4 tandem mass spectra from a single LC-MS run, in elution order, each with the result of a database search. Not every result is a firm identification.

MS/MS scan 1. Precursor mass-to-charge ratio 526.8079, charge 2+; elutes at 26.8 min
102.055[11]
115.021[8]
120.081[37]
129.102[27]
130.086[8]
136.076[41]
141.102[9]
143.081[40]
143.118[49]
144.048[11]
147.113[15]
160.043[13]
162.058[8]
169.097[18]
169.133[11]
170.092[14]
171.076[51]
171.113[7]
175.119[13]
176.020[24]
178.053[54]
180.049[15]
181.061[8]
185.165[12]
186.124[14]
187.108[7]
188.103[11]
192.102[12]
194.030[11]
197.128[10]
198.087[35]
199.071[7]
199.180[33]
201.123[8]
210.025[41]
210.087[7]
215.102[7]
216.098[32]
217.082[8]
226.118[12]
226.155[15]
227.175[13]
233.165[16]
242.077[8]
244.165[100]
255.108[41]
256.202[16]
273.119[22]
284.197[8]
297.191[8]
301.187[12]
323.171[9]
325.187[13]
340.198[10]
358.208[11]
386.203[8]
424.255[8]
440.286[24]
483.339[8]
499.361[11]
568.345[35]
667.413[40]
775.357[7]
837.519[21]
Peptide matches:
- [Carbamidomethyl]-GTGIVGAPVPK - moderate, 65%
Labelled peaks: 244.165: y(2) | 255.108: b(3)-H2O | 667.413: y(7) | 568.345: y(6) | 198.087: b(2)-H2O | 216.098: b(2) | 129.102: y(1)-H2O | 440.286: y(4) | 273.119: b(3) | 837.519: y(9) | 226.155: y(2)-H2O | 147.113: y(1) | 325.187: internal VGAP | 226.118: internal GAP | 358.208: a(4) | 188.103: a(2) | 386.203: b(4) | 130.086: y(1)-NH3

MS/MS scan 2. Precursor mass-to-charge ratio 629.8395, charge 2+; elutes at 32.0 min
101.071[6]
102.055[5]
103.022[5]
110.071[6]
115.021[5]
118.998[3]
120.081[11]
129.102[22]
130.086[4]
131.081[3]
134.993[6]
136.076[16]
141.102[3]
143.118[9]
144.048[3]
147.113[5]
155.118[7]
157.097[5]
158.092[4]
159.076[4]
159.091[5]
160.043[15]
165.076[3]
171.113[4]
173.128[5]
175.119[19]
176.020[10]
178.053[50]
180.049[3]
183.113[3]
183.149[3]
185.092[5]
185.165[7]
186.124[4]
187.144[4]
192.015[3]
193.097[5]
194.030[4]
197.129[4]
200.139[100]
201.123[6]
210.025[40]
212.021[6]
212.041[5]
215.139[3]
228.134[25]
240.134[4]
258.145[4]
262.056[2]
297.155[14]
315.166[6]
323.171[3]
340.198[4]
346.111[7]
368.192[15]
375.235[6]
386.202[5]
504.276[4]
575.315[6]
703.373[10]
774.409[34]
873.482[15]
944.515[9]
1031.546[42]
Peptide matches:
- [Carbamidomethyl]-GLSAVAQAESLR - weak, 60%
Labelled peaks: 200.139: a(2) | 1031.546: y(10) | 774.409: y(7) | 228.134: b(2) | 175.119: y(1) | 873.482: y(8) | 368.192: b(4)-H2O | 297.155: b(3)-H2O | 703.373: y(6) | 944.515: y(9) | 143.118: internal AV-CO | 201.123: internal LS | 575.315: y(5) | 315.166: b(3) | 101.071: imm(Q) | 375.235: y(3) | 102.055: imm(E) | 386.202: b(4) | 173.128: internal LS-CO | 159.076: internal SA | 171.113: internal AV | 258.145: internal SAV | 504.276: y(4) | 240.134: internal SAV-H2O | 158.092: y(1)-NH3 | 183.113: internal LS-H2O | 131.081: internal SA-CO

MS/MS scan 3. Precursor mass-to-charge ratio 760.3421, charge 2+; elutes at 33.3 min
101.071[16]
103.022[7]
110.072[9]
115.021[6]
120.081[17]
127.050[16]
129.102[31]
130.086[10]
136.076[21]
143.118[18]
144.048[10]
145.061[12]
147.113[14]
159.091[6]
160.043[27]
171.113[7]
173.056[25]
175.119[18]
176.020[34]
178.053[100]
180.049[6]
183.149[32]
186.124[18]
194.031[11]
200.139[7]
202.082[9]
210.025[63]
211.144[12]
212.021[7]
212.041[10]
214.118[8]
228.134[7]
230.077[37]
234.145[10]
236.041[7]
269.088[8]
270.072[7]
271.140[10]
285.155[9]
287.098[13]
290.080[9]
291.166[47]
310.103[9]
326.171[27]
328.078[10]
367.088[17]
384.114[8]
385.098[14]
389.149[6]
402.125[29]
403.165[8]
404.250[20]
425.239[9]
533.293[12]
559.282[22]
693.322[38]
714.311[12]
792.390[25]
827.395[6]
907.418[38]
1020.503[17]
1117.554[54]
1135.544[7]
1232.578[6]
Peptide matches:
- GDNDPLDVC[Carbamidomethyl]EIGSK selected as M+1 - very strong, 99%
Labelled peaks: 1117.554: y(10) | 291.166: y(3) | 907.418: y(8) | 693.322: y(6) | 129.102: y(1)-H2O | 402.125: b(4) | 326.171: internal DPL | 173.056: b(2) | 792.390: y(7) | 559.282: y(10)^2 | 404.250: y(4) | 1020.503: y(9) | 147.113: y(1) | 385.098: b(4)-NH3 | 287.098: b(3) | 145.061: a(2) | 533.293: y(5) | 714.311: internal PLDVC[Carbamidomethyl]E | 234.145: y(2) | 130.086: y(1)-NH3 | 425.239: internal PLDV | 403.165: internal C[Carbamidomethyl]EI | 384.114: b(4)-H2O | 269.088: b(3)-H2O | 270.072: b(3)-NH3 | 1232.578: y(11) | 389.149: internal VC[Carbamidomethyl]E

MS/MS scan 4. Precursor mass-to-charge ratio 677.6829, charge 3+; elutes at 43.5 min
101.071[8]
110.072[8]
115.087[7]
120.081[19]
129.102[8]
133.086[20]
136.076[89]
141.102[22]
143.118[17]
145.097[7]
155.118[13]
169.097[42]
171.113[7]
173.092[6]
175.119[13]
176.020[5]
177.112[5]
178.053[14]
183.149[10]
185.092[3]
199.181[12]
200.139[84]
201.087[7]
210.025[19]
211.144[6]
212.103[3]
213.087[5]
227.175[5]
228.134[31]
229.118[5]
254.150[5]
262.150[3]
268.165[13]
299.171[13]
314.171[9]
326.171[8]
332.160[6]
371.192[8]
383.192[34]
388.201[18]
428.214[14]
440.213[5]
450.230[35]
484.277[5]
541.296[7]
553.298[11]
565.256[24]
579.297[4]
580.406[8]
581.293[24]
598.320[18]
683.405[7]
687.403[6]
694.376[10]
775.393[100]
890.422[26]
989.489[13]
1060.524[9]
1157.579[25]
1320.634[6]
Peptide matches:
- [Carbamidomethyl]-GIAELGIYPAVDPLDSTSR - moderate, 70%
Labelled peaks: 775.393: y(7) | 136.076: imm(Y) | 200.139: a(2) | 169.097: internal PA | 450.230: y(4) | 383.192: internal PAVD | 228.134: b(2) | 890.422: y(8) | 1157.579: y(11) | 565.256: y(5) | 141.102: internal PA-CO | 388.201: y(7)^2 | 598.320: b(6) | 143.118: internal LG-CO | 428.214: b(4) | 989.489: y(9) | 175.119: y(1) | 299.171: b(3) | 268.165: internal PAV | 183.149: internal PL-CO | 314.171: internal IAE | 1060.524: y(10) | 326.171: internal DPL | 371.192: internal AELG | 171.113: internal LG | 201.087: internal AE | 541.296: b(5) | 211.144: internal PL | 173.092: internal AE-CO | 332.160: internal YPA | 1320.634: y(12) | 213.087: internal DP | 229.118: internal LD | 579.297: y(11)^2 | 262.150: y(2) | 185.092: internal DP-CO

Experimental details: This one is from Macrostomum lignano. Experimental condition: strain: DV1; material: adhesive footprints. The enzyme used for digestion was trypsin. Acquisition details: instrument Q Exactive, fragmentation HCD.